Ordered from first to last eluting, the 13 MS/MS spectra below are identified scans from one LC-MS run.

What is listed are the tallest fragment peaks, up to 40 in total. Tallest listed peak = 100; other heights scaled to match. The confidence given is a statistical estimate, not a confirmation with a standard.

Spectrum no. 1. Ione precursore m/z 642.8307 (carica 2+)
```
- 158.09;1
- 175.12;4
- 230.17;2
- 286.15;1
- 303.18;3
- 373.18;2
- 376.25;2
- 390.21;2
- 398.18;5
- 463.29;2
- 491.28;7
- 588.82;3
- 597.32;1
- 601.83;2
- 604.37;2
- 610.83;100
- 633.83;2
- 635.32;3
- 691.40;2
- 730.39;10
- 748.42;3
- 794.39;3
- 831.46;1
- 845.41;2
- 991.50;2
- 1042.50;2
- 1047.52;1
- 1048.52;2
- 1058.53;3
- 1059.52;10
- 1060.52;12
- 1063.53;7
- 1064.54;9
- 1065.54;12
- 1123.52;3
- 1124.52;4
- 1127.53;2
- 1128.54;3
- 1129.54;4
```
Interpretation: [TMTpro]-ADLSGM[Oxidation]SGAR (confidence 90%)
Mass error: +0.3 ppm
Bonds covered: 8 of 9
Residues the ladder does not order: G8-A9
Labelled peaks: 158.09 (y1-NH3), 175.12 (y1), 286.15 (y3-NH3), 303.18 (y3), 373.18 (y4-NH3), 376.25 (b1), 390.21 (y4), 463.29 (a2), 491.28 (b2), 604.37 (b3), 610.83 (prec-CH4SO++), 633.83 (prec-H2O++), 691.40 (b4), 730.39 (y8-CH4SO), 748.42 (b5), 794.39 (y8), 831.46 (b6-CH4SO), 845.41 (y9-CH4SO)

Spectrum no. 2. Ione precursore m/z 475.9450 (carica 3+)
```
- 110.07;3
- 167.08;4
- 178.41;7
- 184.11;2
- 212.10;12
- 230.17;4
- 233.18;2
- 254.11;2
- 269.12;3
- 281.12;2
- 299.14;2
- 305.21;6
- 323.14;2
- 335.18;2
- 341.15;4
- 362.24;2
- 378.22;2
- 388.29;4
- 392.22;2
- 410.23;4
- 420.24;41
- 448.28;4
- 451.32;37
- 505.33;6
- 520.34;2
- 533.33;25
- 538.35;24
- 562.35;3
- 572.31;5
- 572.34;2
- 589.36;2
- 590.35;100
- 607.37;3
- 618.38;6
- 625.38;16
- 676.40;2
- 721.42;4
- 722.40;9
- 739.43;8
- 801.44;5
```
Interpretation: [TMTpro]-DLGPNSSK[TMTpro] (confidence 99%)
Mass error: +0.8 ppm
Bonds covered: 7 of 7
Residues the ladder does not order: none
Labelled peaks: 184.11 (int PN-CO), 212.10 (int PN), 269.12 (int GPN), 281.12 (int PNS-H2O), 299.14 (int PNS), 305.21 (cleaved tag), 410.23 (y5-NH3++), 420.24 (b1), 451.32 (y1), 505.33 (a2), 520.34 (y2-H2O), 533.33 (b2), 538.35 (y2), 562.35 (a3), 572.34 (b3-H2O), 590.35 (b3), 607.37 (y3-H2O), 625.38 (y3), 721.42 (y4-H2O), 722.40 (y4-NH3), 739.43 (y4), 801.44 (b5)

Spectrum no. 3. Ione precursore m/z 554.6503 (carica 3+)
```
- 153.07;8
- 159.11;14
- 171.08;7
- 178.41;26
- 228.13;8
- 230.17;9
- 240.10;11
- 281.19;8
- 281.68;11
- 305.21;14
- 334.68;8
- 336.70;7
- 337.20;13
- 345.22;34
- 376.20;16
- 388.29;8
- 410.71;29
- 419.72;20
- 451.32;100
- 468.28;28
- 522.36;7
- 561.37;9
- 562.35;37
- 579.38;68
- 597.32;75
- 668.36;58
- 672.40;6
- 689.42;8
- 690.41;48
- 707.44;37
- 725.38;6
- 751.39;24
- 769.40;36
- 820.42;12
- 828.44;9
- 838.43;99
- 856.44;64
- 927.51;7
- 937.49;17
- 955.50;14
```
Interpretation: [TMTpro]-YEATSVQQK[TMTpro] (confidence 99%)
Mass error: +0.6 ppm
Bonds covered: 8 of 8
Residues the ladder does not order: none
Labelled peaks: 228.13 (int VQ), 281.68 (y2-NH3++), 305.21 (cleaved tag), 451.32 (y1), 468.28 (b1), 561.37 (y2-H2O), 562.35 (y2-NH3), 579.38 (y2), 597.32 (b2), 668.36 (b3), 689.42 (y3-H2O), 690.41 (y3-NH3), 707.44 (y3), 751.39 (b4-H2O), 769.40 (b4), 828.44 (a5), 838.43 (b5-H2O), 856.44 (b5), 927.51 (a6), 937.49 (b6-H2O), 955.50 (b6)

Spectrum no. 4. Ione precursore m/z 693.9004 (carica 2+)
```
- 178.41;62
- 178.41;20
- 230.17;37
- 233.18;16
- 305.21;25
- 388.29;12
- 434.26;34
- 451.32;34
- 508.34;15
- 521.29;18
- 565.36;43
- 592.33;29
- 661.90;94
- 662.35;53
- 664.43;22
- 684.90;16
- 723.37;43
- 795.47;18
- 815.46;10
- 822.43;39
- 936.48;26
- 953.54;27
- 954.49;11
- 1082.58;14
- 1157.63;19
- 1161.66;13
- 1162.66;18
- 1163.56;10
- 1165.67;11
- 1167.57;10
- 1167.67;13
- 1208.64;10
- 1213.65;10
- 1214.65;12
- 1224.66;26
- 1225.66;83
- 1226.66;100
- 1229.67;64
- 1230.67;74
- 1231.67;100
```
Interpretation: [TMTpro]-ESAMVNK[TMTpro] (confidence 99%)
Mass error: +2.1 ppm
Bonds covered: 6 of 6
Residues the ladder does not order: none
Labelled peaks: 305.21 (cleaved tag), 434.26 (b1), 451.32 (y1), 521.29 (b2), 565.36 (y2), 592.33 (b3), 664.43 (y3), 684.90 (prec-H2O++), 723.37 (b4), 795.47 (y4), 822.43 (b5), 936.48 (b6), 953.54 (y6)

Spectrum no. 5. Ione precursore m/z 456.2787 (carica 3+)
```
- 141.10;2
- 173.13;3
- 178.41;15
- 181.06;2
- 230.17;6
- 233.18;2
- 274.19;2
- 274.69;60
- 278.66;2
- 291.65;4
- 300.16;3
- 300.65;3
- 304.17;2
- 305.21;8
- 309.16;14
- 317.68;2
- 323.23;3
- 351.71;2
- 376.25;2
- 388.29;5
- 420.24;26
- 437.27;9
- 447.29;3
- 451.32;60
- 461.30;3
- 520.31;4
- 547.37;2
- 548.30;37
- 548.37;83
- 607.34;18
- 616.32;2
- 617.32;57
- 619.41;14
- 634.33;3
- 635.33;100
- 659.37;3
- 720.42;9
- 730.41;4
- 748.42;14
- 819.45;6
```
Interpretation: [TMTpro]-DQSIAPK[TMTpro] (confidence 98%)
Mass error: +2.2 ppm
Bonds covered: 6 of 6
Residues the ladder does not order: none
Labelled peaks: 274.69 (y2++), 305.21 (cleaved tag), 420.24 (b1), 451.32 (y1), 520.31 (a2), 548.30 (b2), 548.37 (y2), 607.34 (a3), 617.32 (b3-H2O), 619.41 (y3), 635.33 (b3), 720.42 (a4), 730.41 (b4-H2O), 748.42 (b4), 819.45 (b5)

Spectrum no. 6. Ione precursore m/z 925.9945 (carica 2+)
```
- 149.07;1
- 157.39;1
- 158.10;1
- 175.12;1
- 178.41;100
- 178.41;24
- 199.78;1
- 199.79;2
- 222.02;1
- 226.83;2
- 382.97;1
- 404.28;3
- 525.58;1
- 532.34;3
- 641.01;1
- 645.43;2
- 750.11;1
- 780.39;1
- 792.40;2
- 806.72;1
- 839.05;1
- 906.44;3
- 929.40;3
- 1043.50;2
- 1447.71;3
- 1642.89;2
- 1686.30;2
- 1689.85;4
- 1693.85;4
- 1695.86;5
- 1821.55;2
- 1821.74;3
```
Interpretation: [TMTpro]-VQIYHNPTANSFR (confidence 90%)
Mass error: -0.8 ppm
Bonds covered: 7 of 12
Residues the ladder does not order: P7-F12
Labelled peaks: 175.12 (y1), 404.28 (b1), 532.34 (b2), 645.43 (b3), 792.40 (y7), 906.44 (y8), 1043.50 (y9), 1447.71 (y12)

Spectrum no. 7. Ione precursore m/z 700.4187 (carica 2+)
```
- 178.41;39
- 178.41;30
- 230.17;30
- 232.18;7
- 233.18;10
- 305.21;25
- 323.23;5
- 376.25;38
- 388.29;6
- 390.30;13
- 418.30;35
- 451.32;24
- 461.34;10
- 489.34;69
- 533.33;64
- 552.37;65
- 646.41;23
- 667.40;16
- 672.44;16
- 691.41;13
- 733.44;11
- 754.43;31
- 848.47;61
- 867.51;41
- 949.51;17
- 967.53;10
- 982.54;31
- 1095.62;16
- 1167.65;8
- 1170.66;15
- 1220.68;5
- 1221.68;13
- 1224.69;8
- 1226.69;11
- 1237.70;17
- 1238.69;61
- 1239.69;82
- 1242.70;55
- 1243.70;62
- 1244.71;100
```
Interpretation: [TMTpro]-LDLSDTK[TMTpro] (confidence 99%)
Mass error: +0.9 ppm
Bonds covered: 6 of 6
Residues the ladder does not order: none
Labelled peaks: 305.21 (cleaved tag), 390.30 (a1), 418.30 (b1), 451.32 (y1), 533.33 (b2), 552.37 (y2), 646.41 (b3), 667.40 (y3), 691.41 (prec-H2O++), 733.44 (b4), 754.43 (y4), 848.47 (b5), 867.51 (y5), 949.51 (b6), 982.54 (y6)

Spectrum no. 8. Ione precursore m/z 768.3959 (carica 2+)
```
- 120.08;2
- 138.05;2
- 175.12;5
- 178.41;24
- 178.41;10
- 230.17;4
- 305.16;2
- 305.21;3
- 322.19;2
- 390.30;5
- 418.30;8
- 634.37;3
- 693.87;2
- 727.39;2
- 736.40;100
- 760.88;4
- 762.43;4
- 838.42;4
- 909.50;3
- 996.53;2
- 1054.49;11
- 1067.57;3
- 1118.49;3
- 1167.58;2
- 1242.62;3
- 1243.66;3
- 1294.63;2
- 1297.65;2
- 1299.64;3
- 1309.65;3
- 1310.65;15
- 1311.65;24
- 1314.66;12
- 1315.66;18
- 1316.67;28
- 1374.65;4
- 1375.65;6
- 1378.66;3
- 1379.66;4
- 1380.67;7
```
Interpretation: [TMTpro]-ISEQFSAM[Oxidation]FR (confidence 90%)
Mass error: -0.1 ppm
Bonds covered: 8 of 9
Residues the ladder does not order: S2-E3
Labelled peaks: 120.08 (immonium F), 175.12 (y1), 305.16 (y2-NH3), 305.21 (cleaved tag), 322.19 (y2), 390.30 (a1), 418.30 (b1), 634.37 (b3), 736.40 (prec-CH4SO++), 762.43 (b4), 838.42 (y7-CH4SO), 909.50 (b5), 996.53 (b6), 1054.49 (y9-CH4SO), 1067.57 (b7), 1118.49 (y9)

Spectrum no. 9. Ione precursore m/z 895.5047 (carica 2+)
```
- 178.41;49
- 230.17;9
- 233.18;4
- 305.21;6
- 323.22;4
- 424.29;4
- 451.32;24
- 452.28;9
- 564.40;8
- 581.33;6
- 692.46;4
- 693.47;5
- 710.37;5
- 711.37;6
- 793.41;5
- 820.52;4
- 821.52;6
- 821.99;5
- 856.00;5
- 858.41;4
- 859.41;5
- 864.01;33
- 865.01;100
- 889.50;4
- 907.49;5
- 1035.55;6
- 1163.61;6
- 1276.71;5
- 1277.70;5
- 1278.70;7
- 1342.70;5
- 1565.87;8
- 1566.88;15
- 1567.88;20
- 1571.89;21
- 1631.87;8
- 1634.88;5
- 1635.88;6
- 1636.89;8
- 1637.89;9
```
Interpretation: [TMTpro]-FEEM[Oxidation]IQQIK[TMTpro] (confidence 90%)
Mass error: +0.4 ppm
Bonds covered: 7 of 8
Residues the ladder does not order: M4-I5
Labelled peaks: 305.21 (cleaved tag), 424.29 (a1), 451.32 (y1), 452.28 (b1), 564.40 (y2), 581.33 (b2), 692.46 (y3), 710.37 (b3), 793.41 (b4-CH4SO), 820.52 (y4)

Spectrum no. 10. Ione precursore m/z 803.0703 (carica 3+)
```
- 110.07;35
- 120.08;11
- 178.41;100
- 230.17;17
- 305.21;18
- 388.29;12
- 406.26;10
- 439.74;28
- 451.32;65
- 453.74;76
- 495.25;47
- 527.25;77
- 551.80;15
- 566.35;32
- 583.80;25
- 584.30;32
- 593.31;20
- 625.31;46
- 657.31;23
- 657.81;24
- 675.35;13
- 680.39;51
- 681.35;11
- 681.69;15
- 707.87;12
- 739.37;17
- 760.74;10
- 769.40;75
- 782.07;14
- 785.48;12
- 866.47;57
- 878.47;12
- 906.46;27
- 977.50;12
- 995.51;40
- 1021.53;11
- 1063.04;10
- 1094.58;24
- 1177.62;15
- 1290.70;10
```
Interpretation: [TMTpro]-TFTDHM[Oxidation]LM[Oxidation]VEWNDK[TMTpro] (confidence 99%)
Mass error: +1.9 ppm
Bonds covered: 11 of 13
Residues the ladder does not order: F2-D4
Labelled peaks: 110.07 (immonium H), 120.08 (immonium F), 305.21 (cleaved tag), 406.26 (b1), 451.32 (y1), 453.74 (b5++), 527.25 (b6++), 566.35 (y2), 583.80 (b7++), 584.30 (b7++ M+1), 657.31 (b8++), 657.81 (b8++ M+1), 680.39 (y3), 769.40 (b4), 866.47 (y4), 878.47 (a5), 906.46 (b5), 977.50 (y5-H2O), 995.51 (y5), 1094.58 (y6), 1177.62 (y7-CH4SO), 1290.70 (y8-CH4SO)

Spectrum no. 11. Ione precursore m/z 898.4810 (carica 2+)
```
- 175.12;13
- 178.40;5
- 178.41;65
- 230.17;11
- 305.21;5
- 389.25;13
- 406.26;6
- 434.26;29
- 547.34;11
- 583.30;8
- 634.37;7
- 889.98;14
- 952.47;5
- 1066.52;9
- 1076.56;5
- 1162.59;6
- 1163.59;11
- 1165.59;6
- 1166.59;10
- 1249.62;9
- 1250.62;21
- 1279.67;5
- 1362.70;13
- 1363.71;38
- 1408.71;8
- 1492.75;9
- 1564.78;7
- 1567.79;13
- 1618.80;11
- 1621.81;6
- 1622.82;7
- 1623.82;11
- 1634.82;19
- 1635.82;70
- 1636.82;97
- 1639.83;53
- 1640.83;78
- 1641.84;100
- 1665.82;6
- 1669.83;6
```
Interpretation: [TMTpro]-ELSSC[Carbamidomethyl]ANVLELTR (confidence 99%)
Mass error: +0.2 ppm
Bonds covered: 8 of 12
Residues the ladder does not order: S4-A6, L9-E10, L11-T12
Labelled peaks: 175.12 (y1), 305.21 (cleaved tag), 389.25 (y3), 406.26 (a1), 434.26 (b1), 547.34 (b2), 634.37 (b3), 952.47 (b6), 1066.52 (b7), 1162.59 (y10), 1165.59 (b8), 1249.62 (y11), 1362.70 (y12)

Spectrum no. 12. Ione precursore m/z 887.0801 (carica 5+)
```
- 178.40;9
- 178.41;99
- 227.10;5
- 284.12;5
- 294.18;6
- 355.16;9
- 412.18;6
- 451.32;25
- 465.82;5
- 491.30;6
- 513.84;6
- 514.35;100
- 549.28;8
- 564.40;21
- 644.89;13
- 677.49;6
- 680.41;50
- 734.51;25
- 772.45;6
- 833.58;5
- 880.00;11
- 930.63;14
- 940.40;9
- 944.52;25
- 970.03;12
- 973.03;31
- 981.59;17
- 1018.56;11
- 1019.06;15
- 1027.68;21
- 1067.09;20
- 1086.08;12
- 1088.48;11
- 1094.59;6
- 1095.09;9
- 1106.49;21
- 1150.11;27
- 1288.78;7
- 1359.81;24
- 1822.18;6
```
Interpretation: [TMTpro]-EDK[TMTpro]PPLAPSGGTEGPEQPPPPC[Carbamidomethyl]PSQTGSPPVGLIK[TMTpro] (confidence 99%)
Mass error: +0.6 ppm
Bonds covered: 19 of 34
Residues the ladder does not order: E1-D2, P4-L6, P8-S9, G10-T12, P15-E16, P20-S28
Labelled peaks: 227.10 (int PE), 284.12 (int EGP), 294.18 (int PPV), 355.16 (int PEQ), 412.18 (int GPEQ), 451.32 (y1), 465.82 (y6++), 491.30 (b3++), 514.35 (y7++), 549.28 (b2), 564.40 (y2), 644.89 (b6++), 677.49 (y3), 680.41 (b7++), 734.51 (y4), 772.45 (b9++), 833.58 (y5), 880.00 (b12++), 930.63 (y6), 944.52 (b13++), 970.03 (y16++), 973.03 (b14++), 981.59 (b3), 1018.56 (y17++), 1019.06 (y17++ M+1), 1027.68 (y7), 1067.09 (y18++), 1086.08 (b16++), 1150.11 (b17++), 1288.78 (b6), 1359.81 (b7)

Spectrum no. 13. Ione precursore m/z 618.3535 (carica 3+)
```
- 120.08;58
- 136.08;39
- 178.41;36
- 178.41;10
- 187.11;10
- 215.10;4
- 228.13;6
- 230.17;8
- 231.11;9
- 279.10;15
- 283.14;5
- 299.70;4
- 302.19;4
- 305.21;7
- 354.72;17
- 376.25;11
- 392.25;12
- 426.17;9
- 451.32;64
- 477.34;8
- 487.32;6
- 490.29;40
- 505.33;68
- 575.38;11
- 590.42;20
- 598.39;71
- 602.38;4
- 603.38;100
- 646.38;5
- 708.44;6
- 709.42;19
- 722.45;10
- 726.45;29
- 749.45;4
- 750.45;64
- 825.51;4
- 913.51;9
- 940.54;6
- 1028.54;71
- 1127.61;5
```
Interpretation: [TMTpro]-ANLFYDVQFK[TMTpro] (confidence 99%)
Mass error: +0.4 ppm
Bonds covered: 9 of 9
Residues the ladder does not order: none
Labelled peaks: 120.08 (immonium F), 136.08 (immonium Y), 187.11 (int DV-CO), 215.10 (int DV), 228.13 (int NL), 279.10 (int YD), 299.70 (y2++), 305.21 (cleaved tag), 376.25 (b1), 426.17 (int FYD), 451.32 (y1), 490.29 (b2), 575.38 (a3), 598.39 (y2), 603.38 (b3), 708.44 (y3-H2O), 709.42 (y3-NH3), 722.45 (a4), 726.45 (y3), 750.45 (b4), 825.51 (y4), 913.51 (b5), 940.54 (y5), 1028.54 (b6), 1127.61 (b7)

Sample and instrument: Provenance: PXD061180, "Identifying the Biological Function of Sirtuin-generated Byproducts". The sample was sourced from Homo sapiens. Sample details: strain: HCT116; material: cell lysate; extract: soluble fraction after 48-58 °C heat gradient; multiplexed treatments: water control, O-acetyl-ADP-ribose, ADP-ribose, nicotinamide, NAD, AMP (1 mM each). Proteolysis: trypsin. The peptide ions were fragmented by HCD; the mass spectrometer was Orbitrap Fusion Lumos.